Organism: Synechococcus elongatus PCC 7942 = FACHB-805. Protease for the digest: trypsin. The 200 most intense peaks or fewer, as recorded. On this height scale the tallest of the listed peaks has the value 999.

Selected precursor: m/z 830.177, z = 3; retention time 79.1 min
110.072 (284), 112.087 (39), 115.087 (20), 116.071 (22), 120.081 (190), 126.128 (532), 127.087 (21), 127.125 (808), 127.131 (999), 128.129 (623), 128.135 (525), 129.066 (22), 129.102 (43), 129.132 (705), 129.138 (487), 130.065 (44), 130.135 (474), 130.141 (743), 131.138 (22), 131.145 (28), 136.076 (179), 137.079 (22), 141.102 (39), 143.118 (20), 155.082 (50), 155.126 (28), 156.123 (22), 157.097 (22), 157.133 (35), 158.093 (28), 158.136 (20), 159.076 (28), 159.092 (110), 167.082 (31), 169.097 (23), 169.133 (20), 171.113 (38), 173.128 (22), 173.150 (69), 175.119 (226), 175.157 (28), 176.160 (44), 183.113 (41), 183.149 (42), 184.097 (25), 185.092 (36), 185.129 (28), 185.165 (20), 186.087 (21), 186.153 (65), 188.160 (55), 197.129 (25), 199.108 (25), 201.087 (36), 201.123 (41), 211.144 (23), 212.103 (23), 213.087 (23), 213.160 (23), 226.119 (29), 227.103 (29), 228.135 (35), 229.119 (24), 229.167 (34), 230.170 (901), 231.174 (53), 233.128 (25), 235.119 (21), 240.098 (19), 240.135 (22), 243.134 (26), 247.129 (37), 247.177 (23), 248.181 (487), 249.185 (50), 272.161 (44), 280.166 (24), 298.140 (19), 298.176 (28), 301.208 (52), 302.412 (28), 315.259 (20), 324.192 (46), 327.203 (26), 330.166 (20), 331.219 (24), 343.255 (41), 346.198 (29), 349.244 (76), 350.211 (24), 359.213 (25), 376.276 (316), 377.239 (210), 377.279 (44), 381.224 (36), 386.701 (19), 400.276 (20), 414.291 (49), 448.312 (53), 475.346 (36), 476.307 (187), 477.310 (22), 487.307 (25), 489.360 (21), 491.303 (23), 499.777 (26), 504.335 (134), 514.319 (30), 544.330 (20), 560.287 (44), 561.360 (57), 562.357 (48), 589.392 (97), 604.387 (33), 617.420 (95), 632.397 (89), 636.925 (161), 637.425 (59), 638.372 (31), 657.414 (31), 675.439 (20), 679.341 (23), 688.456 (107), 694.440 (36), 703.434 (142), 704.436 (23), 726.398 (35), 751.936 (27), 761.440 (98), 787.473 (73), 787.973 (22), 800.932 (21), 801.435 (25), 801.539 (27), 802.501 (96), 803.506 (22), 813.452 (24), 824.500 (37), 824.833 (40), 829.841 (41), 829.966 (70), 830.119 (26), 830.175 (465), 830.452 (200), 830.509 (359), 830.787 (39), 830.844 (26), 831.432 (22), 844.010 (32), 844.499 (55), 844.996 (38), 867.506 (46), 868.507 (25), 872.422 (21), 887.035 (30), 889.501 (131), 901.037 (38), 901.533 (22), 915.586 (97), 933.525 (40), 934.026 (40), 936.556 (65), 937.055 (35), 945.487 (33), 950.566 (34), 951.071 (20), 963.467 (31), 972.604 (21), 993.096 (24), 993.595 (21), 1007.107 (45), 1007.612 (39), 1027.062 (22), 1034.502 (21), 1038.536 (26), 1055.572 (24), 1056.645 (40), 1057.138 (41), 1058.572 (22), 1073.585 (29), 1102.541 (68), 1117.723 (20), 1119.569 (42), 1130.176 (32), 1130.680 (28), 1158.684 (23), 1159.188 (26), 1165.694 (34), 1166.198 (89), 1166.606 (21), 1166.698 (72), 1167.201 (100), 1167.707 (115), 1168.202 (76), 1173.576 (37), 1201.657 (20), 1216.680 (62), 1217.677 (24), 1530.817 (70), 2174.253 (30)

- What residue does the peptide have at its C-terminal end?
  Lysine, i.e. K.

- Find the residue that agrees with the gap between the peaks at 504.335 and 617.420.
  They sit 113.085 apart, and that matches leucine or isoleucine (L/I) (residue mass 113.084).

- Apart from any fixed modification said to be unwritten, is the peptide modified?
  Yes, report a TMT 6/10/11-plex tag on the N-terminus, a TMT 6/10/11-plex tag on K10 and a TMT 6/10/11-plex tag on K16.

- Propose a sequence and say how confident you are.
  (tmt)-FVLNVLGEDK(tmt)NLAIQK(tmt) (almost certain, 99%)

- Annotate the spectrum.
  120.081 is F immonium | 126.128 is reporter ion | 127.125 is reporter ion | 127.131 is reporter ion | 128.129 is reporter ion | 128.135 is reporter ion | 129.132 is reporter ion | 129.138 is reporter ion | 130.135 is reporter ion | 130.141 is reporter ion | 131.138 is reporter ion | 131.145 is reporter ion | 230.170 is tag ion | 231.174 is tag ion M+1 | 327.203 is int VLN | 349.244 is a1 | 376.276 is y1 | 377.239 is b1 | 377.279 is y1 M+1 | 448.312 is a2 | 476.307 is b2 | 477.310 is b2 M+1 | 487.307 is y2-NH3 | 504.335 is y2 | 589.392 is b3 | 617.420 is y3 | 636.925 is y7 2+ | 637.425 is y7 2+ M+1 | 675.439 is a4 | 688.456 is y4 | 694.440 is y8 2+ | 703.434 is b4 | 704.436 is b4 M+1 | 787.473 is b10 2+ | 787.973 is b10 2+ M+1 | 801.539 is y5 | 802.501 is b5 | 803.506 is b5 M+1 | 824.500 is parent-NH3 3+ | 824.833 is parent-NH3 3+ M+1 | 830.175 is parent 3+ | 830.509 is parent 3+ M+1 | 830.844 is parent 3+ M+2 | 844.010 is y11 2+ | 844.499 is b11 2+ | 844.996 is b11 2+ M+1 | 901.037 is b12 2+ | 901.533 is b12 2+ M+1 | 915.586 is b6 | 936.556 is b13 2+ | 937.055 is b13 2+ M+1 | 950.566 is y13 2+ | 951.071 is y13 2+ M+1 | 972.604 is b7 | 993.096 is b14 2+ | 993.595 is b14 2+ M+1 | 1007.107 is y14 2+ | 1007.612 is y14 2+ M+1 | 1056.645 is y15 2+ | 1057.138 is y15 2+ M+1 | 1216.680 is b9 | 1217.677 is b9 M+1

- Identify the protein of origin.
  Flavoprotein (Synpcc7942_1810, Q31M79), residues 491 to 506; number of other genes with the same peptide: 1.